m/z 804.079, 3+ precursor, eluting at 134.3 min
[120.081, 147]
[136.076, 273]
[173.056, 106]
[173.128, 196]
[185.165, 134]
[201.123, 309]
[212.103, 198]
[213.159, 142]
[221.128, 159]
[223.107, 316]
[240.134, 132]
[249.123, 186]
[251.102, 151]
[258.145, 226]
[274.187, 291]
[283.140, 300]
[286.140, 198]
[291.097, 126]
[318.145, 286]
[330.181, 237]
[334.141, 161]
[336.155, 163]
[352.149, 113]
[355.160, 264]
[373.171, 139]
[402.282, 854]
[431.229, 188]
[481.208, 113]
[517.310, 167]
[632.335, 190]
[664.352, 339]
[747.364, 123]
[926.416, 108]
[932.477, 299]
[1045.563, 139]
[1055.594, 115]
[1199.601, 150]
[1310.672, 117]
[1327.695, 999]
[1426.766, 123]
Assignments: 402.282 = y(3) +VRK, 517.310 = y(4) +D, 632.335 = y(5) +D, 747.364 = y(6) +D, 932.477 = y(8) +GK, 1045.563 = y(9) +L, 1327.695 = y(12) +PNA, 664.352 = y(12)^2, 1426.766 = y(13) +V, 173.056 = b(2) +DG, 286.140 = b(3) +I, 373.171 = b(4) +S, 1310.672 = y(12)-17, 355.160 = b(4)-18, 258.145 = a(3), 173.128 = int IS-28, 185.165 = int IV-28, 201.123 = int IS, 212.103 = int PN, 213.159 = int IV, 221.128 = int TF-28, 223.107 = int SY-28, 249.123 = int TF, 251.102 = int SY, 283.140 = int PNA, 318.145 = int TFS-18, 334.141 = int SYT-18, 336.155 = int TFS, 352.149 = int SYT, 120.081 = imm. F, 136.076 = imm. Y
Matches:
#1 DGISYTFSIVPNALGKDDDVRK, probability 0.99
Modified residues: none
Theoretical neutral mass: 2409.2176 Da
Bonds covered: 11 of 21
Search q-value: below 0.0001
Neutral mass: 2409.215 Da

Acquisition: Organisms in this study: Candida albicans and Proteus mirabilis HI4320. Conditions of this sample: strain: HI4320; medium: KBM cell culture medium; treatment: none (unconditioned medium); time: 5 h. Digestion enzyme: trypsin. What were the spectra measured on? Q Exactive HF.